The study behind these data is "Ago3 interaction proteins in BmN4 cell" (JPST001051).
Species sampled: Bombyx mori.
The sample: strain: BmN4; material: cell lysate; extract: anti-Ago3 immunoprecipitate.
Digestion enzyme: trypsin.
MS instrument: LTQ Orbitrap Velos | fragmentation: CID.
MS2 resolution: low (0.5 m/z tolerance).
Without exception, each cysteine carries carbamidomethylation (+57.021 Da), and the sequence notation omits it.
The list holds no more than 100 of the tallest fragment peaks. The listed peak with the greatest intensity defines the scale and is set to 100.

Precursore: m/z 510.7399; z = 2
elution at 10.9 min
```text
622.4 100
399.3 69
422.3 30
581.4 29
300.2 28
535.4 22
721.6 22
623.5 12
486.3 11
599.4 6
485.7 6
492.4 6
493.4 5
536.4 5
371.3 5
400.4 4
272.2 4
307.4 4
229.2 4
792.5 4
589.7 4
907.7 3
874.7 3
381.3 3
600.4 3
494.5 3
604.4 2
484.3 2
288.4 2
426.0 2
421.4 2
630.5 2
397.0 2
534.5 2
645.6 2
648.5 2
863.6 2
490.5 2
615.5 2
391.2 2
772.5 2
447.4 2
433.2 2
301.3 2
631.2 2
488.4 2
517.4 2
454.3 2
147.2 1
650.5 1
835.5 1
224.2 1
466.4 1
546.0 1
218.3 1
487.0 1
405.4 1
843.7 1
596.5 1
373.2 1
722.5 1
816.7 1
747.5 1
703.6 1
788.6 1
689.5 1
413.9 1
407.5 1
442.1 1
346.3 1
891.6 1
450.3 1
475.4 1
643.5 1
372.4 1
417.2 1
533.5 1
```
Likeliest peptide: (ac)-ADAVSIDCK
Chance of being right: 0.99
Share of listed intensity explained: 78%
Cleavages seen: 5 of 8
Precursor neutral mass: 1019.465 Da
Order not fixed by the main ion series: A1-D2, D7-K9
Labelled peaks: b2 = 229.2; a3 = 272.2; b3 = 300.2; a4 = 371.3; b4-H2O = 381.3; y7²⁺ = 397.0; b4 = 399.3; b4 M+1 = 400.4; y3 = 422.3; b5 = 486.3; y4 = 535.4; y4 M+1 = 536.4; b6-H2O = 581.4; b6 = 599.4; b6 M+1 = 600.4; y5-H2O = 604.4; y5 = 622.4; y5 M+1 = 623.5; y6 = 721.6; y6 M+1 = 722.5; y7 = 792.5